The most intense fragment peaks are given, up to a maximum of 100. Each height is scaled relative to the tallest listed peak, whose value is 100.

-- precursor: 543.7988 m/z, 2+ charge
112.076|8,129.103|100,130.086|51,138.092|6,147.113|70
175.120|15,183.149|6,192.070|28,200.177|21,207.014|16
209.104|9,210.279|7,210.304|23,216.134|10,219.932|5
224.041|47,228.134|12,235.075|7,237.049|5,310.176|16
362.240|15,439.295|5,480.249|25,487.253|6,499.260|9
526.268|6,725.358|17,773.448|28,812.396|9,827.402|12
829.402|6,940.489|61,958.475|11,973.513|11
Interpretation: LNDRPESKK
Certainty: 99%
PTMs: none; Molecular formula: C45H79N15O16; Calculated monoisotopic mass: 1085.5829 Da; Precursor mass error: +0.1 ppm; Intensity explained: 53%; Bond coverage: 6 of 8; Protein: ATP-dependent RNA helicase DbpA (dbpA, P42305); Protein's organism: Bacillus subtilis; Neutral mass: 1085.583 Da; Order not fixed by the main ion series: D3-R4, P5-E6
Fragment assignments:
129.103 → y1-H2O
130.086 → y1-NH3
147.113 → y1
228.134 → b2
362.240 → y3
487.253 → y8^2
499.260 → b4
725.358 → b6
812.396 → b7
940.489 → b8
973.513 → y8

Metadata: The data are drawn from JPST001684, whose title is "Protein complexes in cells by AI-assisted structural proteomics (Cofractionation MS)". Taxon: Bacillus subtilis subsp. subtilis str. 168. The sample: strain: 168. Digestion enzyme: trypsin. Mass spectrometer: Q Exactive.